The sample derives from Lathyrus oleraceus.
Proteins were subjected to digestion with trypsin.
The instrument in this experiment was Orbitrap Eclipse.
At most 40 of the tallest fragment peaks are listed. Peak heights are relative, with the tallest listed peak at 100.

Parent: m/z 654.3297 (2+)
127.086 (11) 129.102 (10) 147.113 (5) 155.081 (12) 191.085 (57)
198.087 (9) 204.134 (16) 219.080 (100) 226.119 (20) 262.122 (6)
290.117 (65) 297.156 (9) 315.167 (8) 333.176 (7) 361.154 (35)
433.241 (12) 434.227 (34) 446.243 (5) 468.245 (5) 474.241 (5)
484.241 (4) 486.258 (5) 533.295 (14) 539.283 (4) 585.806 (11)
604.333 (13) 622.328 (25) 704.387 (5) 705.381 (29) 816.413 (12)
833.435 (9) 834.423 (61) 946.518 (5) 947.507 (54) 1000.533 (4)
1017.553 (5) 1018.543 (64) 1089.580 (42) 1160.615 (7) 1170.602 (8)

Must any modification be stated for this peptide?
Yes. To be listed: oxidation on M1 and deamidation on Q11.

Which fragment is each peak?
147.113 is y1 +K; 204.134 is y2 +G; 333.176 is y3 +Q[Deamidated]; 434.227 is y4 +T; 533.295 is y5 +V; 604.333 is y6 +A; 705.381 is y7 +T; 834.423 is y8 +E; 947.507 is y9 +I; 1018.543 is y10 +A; 1089.580 is y11 +A; 1160.615 is y12 +A; 219.080 is b2 +M[Oxidation]A; 290.117 is b3 +A; 361.154 is b4 +A; 474.241 is b5 +I; 129.102 is y1-H2O; 315.167 is y3-H2O; 816.413 is y8-H2O; 1000.533 is y10-H2O; 155.081 is b2-CH4SO; 226.119 is b3-CH4SO; 297.156 is b4-CH4SO; 539.283 is b6-CH4SO; 191.085 is a2; 262.122 is a3; 446.243 is a5; 622.328 is parent-CH4SO^2

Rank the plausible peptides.
M[Oxidation]AAAIETAVTQ[Deamidated]GK
Probability correct: 0.99

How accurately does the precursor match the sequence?
Calculated m/z 654.3292 implies an error of +0.7 ppm.

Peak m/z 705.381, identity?
m/z: 705.381 | Ion: y7 | Description: the last 7 residues (TAVTQGK), charge 1+

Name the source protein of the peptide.
Protein TIC110, chloroplastic (TIC110, O24303, Pisum sativum), residues 810 to 822 (shared; other genes: 1).